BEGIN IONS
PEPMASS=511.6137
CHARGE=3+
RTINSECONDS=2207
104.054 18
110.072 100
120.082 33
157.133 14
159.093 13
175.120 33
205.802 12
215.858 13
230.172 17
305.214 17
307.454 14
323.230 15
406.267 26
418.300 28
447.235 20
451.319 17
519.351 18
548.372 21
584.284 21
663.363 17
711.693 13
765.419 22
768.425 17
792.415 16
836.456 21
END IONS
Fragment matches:
y1: 175.120
y4: 447.235
y7: 768.425
b1: 406.267
b2: 519.351
b4: 765.419
b5: 836.456
immonium M: 104.054
immonium H: 110.072
Peptide call: [TMTpro]-TIMDALHNASR
Confidence in the match: firm, 99%
Monoisotopic mass: 1531.8102 Da
Error: +5.9 ppm
Intensity explained: 50%
Bonds covered: 6 of 10
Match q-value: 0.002
Protein match: Intraflagellar transport protein 74 homolog (Ift74, Q8BKE9)
Location: 589-599
Taxon: Mus musculus
Order taken from the database: M3-D4, L6-H7, N8-S10

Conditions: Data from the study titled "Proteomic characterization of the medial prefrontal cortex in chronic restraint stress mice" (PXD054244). Sample: Mus musculus. Sample conditions: material: medial prefrontal cortex. Proteins were digested with trypsin. Instrument | Orbitrap Fusion Lumos.